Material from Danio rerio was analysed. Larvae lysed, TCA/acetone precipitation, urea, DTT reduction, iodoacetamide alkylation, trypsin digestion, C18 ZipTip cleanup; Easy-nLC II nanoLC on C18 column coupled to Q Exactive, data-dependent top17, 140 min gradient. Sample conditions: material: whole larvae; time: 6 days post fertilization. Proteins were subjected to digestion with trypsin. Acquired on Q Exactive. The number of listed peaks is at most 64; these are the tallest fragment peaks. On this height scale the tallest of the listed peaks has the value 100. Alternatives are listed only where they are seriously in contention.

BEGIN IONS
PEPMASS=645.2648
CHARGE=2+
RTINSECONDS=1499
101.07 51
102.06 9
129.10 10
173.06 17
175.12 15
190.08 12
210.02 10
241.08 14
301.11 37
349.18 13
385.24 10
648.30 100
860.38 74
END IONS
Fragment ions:
ion	m/z
Imm-Q	101.07
Imm-E	102.06
b(2)	173.06
y(1)	175.12
b(3)	301.11
y(3)	349.18
y(6)	648.30
y(8)	860.38
Rank 1: DGQEPDPSDSSR (confidence 99%)
Theoretical neutral mass: 1288.5168 Da; Precursor error: -1.3 ppm; Matched intensity: 85%; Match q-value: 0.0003; Source protein: Leukotriene A(4) hydrolase (lta4h, Q6NUX4); Location: 175-186; Observed mass: 1288.515 Da; Order not shown by the fragments: D1-G2, P5-D6, P7-D9